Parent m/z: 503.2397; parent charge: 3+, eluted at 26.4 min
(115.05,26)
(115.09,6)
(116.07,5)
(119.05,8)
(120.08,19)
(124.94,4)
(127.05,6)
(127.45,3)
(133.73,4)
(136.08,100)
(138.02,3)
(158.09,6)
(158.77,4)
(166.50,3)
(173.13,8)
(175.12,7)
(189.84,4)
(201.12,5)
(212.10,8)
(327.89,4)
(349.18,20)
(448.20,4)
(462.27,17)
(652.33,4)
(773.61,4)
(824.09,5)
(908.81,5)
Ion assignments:
175.12  y1
349.18  y3
462.27  y4
115.05  b2
158.09  y1-NH3
173.13  int LS-CO
201.12  int LS
212.10  int PN
136.08  immonium Y
Peptide call: GGDDLDPNYVLSSR (0.70)

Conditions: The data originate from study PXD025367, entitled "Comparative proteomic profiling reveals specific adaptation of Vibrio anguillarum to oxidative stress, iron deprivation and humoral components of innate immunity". Sample conditions: organism: Vibrio anguillarum. The peptides come from proteins digested with trypsin. Fragmentation was carried out by HCD, with Q Exactive as the instrument.